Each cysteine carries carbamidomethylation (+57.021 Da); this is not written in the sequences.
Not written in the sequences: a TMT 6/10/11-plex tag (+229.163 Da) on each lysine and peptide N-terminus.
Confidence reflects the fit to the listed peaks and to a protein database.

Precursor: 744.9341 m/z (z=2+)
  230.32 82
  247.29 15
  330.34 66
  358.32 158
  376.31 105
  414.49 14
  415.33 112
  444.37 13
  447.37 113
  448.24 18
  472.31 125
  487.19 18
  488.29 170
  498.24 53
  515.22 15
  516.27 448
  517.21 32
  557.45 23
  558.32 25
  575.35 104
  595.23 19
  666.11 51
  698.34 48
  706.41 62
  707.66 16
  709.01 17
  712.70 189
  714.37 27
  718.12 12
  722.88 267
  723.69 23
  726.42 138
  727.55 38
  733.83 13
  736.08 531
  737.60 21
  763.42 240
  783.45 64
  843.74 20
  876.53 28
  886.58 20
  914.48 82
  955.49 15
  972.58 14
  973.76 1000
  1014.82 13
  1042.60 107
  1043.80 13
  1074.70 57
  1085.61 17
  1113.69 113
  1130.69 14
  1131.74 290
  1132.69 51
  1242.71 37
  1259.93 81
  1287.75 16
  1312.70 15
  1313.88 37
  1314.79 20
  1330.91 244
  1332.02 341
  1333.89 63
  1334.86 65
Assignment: QGTPLGMQAK
Confidence in the match: 0.99
Other candidates: none
Mods: only the fixed ones
Molecular formula: C59[13C]8H115N15[15N]2O18S
Calculated monoisotopic mass: 1487.8536 Da
Mass error: +0.0 ppm
Explained intensity: 68%
Backbone bonds with an ion: 9 of 9
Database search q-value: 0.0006
Protein's organism: Paratrimastix pyriformis
Precursor neutral mass: 1487.854 Da
Order not shown by the fragments: none
Ion assignments: {"y1": 376.31, "y2": 447.37, "y3": 575.35, "y4": 706.41, "y5": 763.42, "y6": 876.53, "y7": 973.76, "y8": 1074.70, "y9": 1131.74, "b1": 358.32, "b2": 415.33, "b3": 516.27, "b5": 726.42, "b6": 783.45, "b7": 914.48, "b8": 1042.60, "b9": 1113.69, "y3-NH3": 558.32, "b3-H2O": 498.24, "a1": 330.34, "a3": 488.29, "a5": 698.34, "p-H2O^2": 736.08, "y2 M+1": 448.24, "b3 M+1": 517.21, "b5 M+1": 727.55, "b8 M+1": 1043.80, "y9 M+1": 1132.69}

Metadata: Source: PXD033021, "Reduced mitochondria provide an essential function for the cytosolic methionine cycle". organism=Paratrimastix pyriformis. Experimental condition: material: cells; tmt channels: differential centrifugation subcellular fractions (LOPIT). The protein sample was treated with trypsin for digestion. These are CID spectra acquired on Orbitrap Fusion. Fragment m/z values are accurate only to about 0.5.